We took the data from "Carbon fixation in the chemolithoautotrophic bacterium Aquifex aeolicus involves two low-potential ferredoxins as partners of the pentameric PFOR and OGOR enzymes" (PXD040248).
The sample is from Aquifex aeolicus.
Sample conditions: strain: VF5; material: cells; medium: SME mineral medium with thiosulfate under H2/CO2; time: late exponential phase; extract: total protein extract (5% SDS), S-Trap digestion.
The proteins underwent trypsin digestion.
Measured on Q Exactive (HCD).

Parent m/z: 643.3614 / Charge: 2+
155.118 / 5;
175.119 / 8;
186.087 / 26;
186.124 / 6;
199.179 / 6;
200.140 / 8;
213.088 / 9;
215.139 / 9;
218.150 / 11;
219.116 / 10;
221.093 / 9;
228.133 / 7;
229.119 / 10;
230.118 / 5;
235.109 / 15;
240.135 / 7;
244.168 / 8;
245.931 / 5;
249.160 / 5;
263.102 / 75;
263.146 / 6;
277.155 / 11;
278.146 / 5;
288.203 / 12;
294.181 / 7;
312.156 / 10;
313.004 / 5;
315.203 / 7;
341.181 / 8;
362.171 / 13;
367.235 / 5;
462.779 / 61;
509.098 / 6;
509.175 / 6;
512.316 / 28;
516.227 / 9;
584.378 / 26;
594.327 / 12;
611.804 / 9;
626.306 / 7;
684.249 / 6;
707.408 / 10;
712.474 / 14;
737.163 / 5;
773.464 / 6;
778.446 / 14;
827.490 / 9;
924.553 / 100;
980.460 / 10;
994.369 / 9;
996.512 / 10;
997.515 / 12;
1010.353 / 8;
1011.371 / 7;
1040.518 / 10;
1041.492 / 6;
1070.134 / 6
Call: FDVPDKPGVLAK
Conf.: 99%
Precursor error: +0.4 ppm
Explained intensity: 53%
Bonds covered: 5 of 11
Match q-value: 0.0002
Source protein: Homoserine dehydrogenase (thrA, O67677)
Organism: Aquifex aeolicus
Observed mass: 1284.708 Da
Stretches of unproven order: F1-D2, P4-D5, P7-L10, A11-K12
Fragment ions: 200.14 is y2-H2O | 213.09 is internal PD | 218.15 is y2 | 235.11 is a2 | 263.10 is b2 | 312.16 is internal DVP | 341.18 is internal PDK | 362.17 is b3 | 367.24 is internal PGVL | 462.78 is y9++ | 512.32 is y10++ | 584.38 is y6 | 594.33 is internal PDKPGV | 712.47 is y7 | 924.55 is y9